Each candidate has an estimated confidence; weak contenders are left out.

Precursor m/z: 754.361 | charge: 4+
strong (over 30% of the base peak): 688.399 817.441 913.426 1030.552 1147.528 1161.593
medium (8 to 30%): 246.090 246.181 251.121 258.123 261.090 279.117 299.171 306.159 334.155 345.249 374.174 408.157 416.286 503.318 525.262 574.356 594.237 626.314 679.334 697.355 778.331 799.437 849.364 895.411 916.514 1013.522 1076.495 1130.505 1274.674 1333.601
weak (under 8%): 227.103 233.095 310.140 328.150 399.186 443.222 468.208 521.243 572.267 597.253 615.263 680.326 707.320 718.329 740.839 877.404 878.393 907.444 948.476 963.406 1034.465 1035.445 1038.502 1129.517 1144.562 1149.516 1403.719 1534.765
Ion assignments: y2 +VK 246.181, y3 +V 345.249, y4 +A 416.286, y5 +S 503.318, y6 +A 574.356, y7 +N 688.399, y8 +E 817.441, y9 +V 916.514, y10 +N 1030.552, y11 +M 1161.593, y12 +L 1274.674, y13 +E 1403.719, y14 +M 1534.765, b3 +LAN 299.171, b5 +PE 525.262, b6 +T 626.314, b7 +A 697.355, b9 +SE 913.426, b10 +Y 1076.495, b11 +A 1147.528, b12 +W 1333.601, y8-H2O 799.437, y10-NH3 1013.522, y11-NH3 1144.562, b7-H2O 679.334, b7-NH3 680.326, b9-H2O 895.411, b11-H2O 1129.517, b11-NH3 1130.505, int(PE) 227.103, int(ME-CO) 233.095, int(MN) 246.090, int(FM-CO) 251.121, int(AW) 258.123, int(ME) 261.090, int(FM) 279.117, int(WF-CO) 306.159, int(PET-H2O) 310.140, int(PET) 328.150, int(WF) 334.155, int(MEL) 374.174, int(PETA) 399.186, int(FME) 408.157, int(FMEL) 521.243, int(WFME) 594.237, int(PETASE) 615.263
Putative IDs:
1) LANPETASEYAWFMELMNVENASAVVK: 0.99
Chemical formula: C134H204N32O43S2
Share of listed intensity explained: 86%
Cleavages seen: 21 of 26
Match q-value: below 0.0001

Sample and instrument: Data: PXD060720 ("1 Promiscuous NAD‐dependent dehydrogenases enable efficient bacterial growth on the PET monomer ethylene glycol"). The sample was prepared from Paracoccus denitrificans SD1. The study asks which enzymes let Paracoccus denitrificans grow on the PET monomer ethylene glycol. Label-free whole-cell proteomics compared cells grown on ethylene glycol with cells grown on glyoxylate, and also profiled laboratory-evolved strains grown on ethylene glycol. Conditions of this sample: material: cells. Protein cleavage by trypsin. Measured on Orbitrap Exploris 480 (HCD).